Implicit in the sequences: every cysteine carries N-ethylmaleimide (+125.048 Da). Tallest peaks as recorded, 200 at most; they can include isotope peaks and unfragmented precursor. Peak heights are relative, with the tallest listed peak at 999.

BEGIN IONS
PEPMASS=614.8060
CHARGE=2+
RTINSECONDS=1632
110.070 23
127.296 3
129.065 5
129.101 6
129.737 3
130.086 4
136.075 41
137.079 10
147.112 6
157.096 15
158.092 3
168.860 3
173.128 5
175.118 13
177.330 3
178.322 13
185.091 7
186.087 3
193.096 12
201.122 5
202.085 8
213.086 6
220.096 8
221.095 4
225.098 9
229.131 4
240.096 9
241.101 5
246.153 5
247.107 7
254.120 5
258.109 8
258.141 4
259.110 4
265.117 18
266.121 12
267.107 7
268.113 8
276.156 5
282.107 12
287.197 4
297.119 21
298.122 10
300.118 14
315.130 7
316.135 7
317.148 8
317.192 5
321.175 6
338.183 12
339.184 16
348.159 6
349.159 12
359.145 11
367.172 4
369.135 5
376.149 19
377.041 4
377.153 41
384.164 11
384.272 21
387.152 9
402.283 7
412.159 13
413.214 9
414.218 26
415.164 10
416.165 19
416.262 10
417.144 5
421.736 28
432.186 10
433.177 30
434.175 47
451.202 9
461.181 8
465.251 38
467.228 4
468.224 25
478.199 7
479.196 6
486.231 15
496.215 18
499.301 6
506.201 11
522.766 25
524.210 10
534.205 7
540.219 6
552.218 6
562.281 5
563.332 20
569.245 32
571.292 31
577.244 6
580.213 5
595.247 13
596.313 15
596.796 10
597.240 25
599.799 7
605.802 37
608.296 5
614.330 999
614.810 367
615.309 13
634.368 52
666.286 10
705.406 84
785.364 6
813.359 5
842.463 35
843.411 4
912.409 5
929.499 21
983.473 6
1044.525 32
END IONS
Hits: {"SPDSHAAFVAAR": "99%"}
Chemical formula: C53H81N17O17
Monoisotopic mass: 1227.5996 Da
Backbone bonds with an ion: 11 of 11
Measured neutral mass: 1227.597 Da
Residues whose order the peaks leave open: none
Fragment assignments:
175.12 y_1
246.15 y_2
317.19 y_3
416.26 y_4
563.33 y_5
634.37 y_6
705.41 y_7
842.46 y_8
421.74 y_8(2+)
929.50 y_9
465.25 y_9(2+)
1044.53 y_10
522.77 y_10(2+)
571.29 y_11(2+)
185.09 b_2
300.12 b_3
387.15 b_4
524.21 b_5
595.25 b_6
666.29 b_7
813.36 b_8
158.09 y_1-NH3
229.13 y_2-NH3
562.28 y_11-H2O(2+)
282.11 b_3-H2O
369.14 b_4-H2O
506.20 b_5-H2O
577.24 b_6-H2O
157.10 a_2
496.22 a_5
785.36 a_8
605.80 precursor-H2O(2+)
614.81 precursor(2+)
213.09 int. PD
225.10 int. SH
367.17 int. SHAA
110.07 H immonium
615.31 precursor(2+) 13C

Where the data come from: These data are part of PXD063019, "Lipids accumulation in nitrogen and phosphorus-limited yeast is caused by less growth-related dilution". Species in the dataset: Yarrowia lipolytica and Rhodotorula toruloides. The sample was digested using trypsin. Method used for fragmentation: HCD.